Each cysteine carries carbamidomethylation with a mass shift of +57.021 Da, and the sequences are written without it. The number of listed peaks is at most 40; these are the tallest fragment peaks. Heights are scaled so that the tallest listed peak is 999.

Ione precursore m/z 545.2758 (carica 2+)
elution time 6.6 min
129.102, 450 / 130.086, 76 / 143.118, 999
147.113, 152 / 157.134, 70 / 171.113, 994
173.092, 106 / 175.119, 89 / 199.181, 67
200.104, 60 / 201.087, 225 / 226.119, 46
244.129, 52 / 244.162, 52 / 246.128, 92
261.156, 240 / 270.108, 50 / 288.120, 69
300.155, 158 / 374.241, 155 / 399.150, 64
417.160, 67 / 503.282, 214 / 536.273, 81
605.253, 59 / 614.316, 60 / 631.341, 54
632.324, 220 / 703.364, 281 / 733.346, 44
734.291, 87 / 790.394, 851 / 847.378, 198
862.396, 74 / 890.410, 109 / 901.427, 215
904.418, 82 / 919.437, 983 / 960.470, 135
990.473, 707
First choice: VAESAEELNK
Reliability: 99%
Modified residues: none | Molecular formula: C45H76N12O19 | Intensity explained: 84% | Bonds covered: 9 of 9 | Order not shown by the fragments: none
Fragment matches: 143.118 a2, 171.113 b2, 919.437 y8, 790.394 y7, 990.473 y9, 129.102 y1-H2O, 703.364 y6, 261.156 y2, 201.087 int(AE), 632.324 y5, 901.427 y8-H2O, 503.282 y4, 300.155 b3, 374.241 y3, 147.113 y1, 173.092 int(AE-CO), 536.273 parent-H2O++, 130.086 y1-NH3, 288.120 int(AES), 417.160 int(ESAE), 614.316 y5-H2O, 244.129 y2-NH3, 270.108 int(AES-H2O)

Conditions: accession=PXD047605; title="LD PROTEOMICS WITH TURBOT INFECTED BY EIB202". The sample was taken from Scophthalmus maximus. Liver homogenised in sucrose buffer, lipid droplets purified by ultracentrifugation and washing, proteins extracted; 4D label-free LC-MS/MS on Q Exactive HF. Recorded for this sample: material: liver lipid droplets; time: 48 hours post-injection; treatment: PBS injection (control). Proteolytic enzyme: trypsin. Acquisition details: instrument Q Exactive HF, fragmentation HCD.